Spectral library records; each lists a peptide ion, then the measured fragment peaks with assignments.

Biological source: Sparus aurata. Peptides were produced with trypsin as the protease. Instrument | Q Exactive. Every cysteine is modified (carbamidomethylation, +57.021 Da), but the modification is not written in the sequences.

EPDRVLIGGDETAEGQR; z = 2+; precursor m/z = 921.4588
138.055 9
144.407 9
175.119 17 y1+
196.557 9
264.180 8
287.432 7
315.166 8
347.626 7
360.198 24 y3+
394.734 8
511.251 10
534.267 9
577.893 8
639.304 11
742.877 13
743.353 15
750.891 50 y14++
760.350 11
790.368 27 y7+
800.393 12
808.908 12
812.331 8
828.393 41
847.377 16
856.931 95 y16++
912.444 100 parent-H2O++
1019.440 17 y10+
1052.533 23 b10+
1090.710 10
1132.522 12 y11+
1239.310 12
1245.600 11 y12+
1266.227 11
1304.710 9
1309.854 11
1482.701 9 b14+
Est. probability: 90%

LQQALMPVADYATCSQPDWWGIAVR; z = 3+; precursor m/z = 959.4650
242.149 16 b2+
268.166 10 int. PVA
309.132 5
313.186 18 int. QAL
345.224 21 y3+
370.209 6 b3+
383.192 25 int. PVAD
399.166 9 int. PDW
400.230 12
424.219 10 b4-NH3+
441.248 8 b4+
479.263 7
514.234 8
515.330 27 y5+
526.335 7 a5+
554.330 16 b5+
557.312 6
572.284 8
575.252 7
617.290 8 int. PVADYA
685.368 19 b6+
701.409 27 y6+
887.490 42 y7+
1003.521 8
1024.058 7
1092.584 15
1093.584 17
1099.568 100 y9+
1227.629 12 y10+
1314.655 19 y11+
1475.679 12
1575.738 9 y13+
1576.726 10
1612.244 7
1648.783 11
2011.511 7
2547.641 8
2579.853 7
2595.497 7
2656.634 7
Est. probability: 99%

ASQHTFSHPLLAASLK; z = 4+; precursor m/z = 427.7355
120.081 65 immonium F
129.102 74 y1-H2O+
130.086 66 y1-NH3+
131.081 23 a2+
136.075 58
143.118 30
144.405 19
147.112 100 y1+
159.076 21 b2+
173.128 20
175.118 42
183.149 84
187.143 20
203.127 25
211.143 24
212.102 21
215.138 22
221.103 29
229.129 19
260.196 32 y2+
335.145 24
347.229 42 y3+
354.156 22
409.291 51
411.245 24
417.859 21
418.264 32 y4+
442.258 21
444.282 23
489.301 33 y5+
502.767 24
558.311 24
592.261 22
602.385 75 y6+
736.366 24
812.521 57 y8+
1280.430 19
1583.084 21
1583.311 20
1769.047 26
Est. probability: 99%